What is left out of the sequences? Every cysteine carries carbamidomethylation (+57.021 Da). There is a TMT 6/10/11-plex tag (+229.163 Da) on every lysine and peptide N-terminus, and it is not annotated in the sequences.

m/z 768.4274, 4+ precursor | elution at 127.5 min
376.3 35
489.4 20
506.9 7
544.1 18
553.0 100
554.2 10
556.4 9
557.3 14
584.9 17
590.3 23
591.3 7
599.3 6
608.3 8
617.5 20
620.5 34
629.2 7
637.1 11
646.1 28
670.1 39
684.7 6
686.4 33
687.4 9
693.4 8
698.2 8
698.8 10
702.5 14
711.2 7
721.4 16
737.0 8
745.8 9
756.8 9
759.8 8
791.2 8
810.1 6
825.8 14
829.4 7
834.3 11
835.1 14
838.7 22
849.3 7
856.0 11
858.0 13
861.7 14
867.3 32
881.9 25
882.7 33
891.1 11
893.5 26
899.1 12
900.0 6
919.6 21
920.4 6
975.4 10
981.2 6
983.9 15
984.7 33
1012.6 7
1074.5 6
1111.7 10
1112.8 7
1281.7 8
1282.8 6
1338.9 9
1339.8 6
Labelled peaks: {"y1": 376.3, "y2": 489.4, "y3": 590.3, "y4": 721.4, "y5": 849.3, "y8^2": 553.0, "y9^2": 617.5, "y10^2": 646.1, "y11^2": 702.5, "y12^2": 745.8, "y13^2": 810.1, "y14^2": 838.7, "y15^2": 867.3, "b3": 557.3, "b4": 686.4, "b8": 1012.6, "b11^2": 620.5, "b12": 1338.9, "b12^2": 670.1, "b13^2": 698.8, "b15^2": 791.2, "b16^2": 834.3, "b17^2": 891.1, "b18^2": 919.6, "b19^2": 983.9, "y14-H2O^2": 829.4, "y15-H2O^2": 858.0, "b9 or b22^2": 1111.7, "y3+i": 591.3, "b4+i": 687.4, "b12+i": 1339.8}
What it could be:
- TLIEPGTAVGAVGGQSIGEPGTQMTLK - near certain
Mass error: +0.6 ppm | Intensity explained: 61% | Cleavages seen: 17 of 26 | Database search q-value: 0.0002 | Source protein: DNA-directed RNA polymerase subunit (PAPYR_1199, A0ABQ8UWU1) | Measured neutral mass: 3069.680 Da | Order not fixed by the main ion series: T1-I3, P5-A8, V9-A11, P20-T22

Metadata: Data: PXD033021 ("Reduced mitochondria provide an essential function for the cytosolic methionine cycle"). The sample derives from Paratrimastix pyriformis. Enzyme used for proteolysis: trypsin. The mass spectrometer used was Orbitrap Fusion, with CID as the fragmentation method. Fragments were measured at unit resolution, so match them within 0.5 m/z.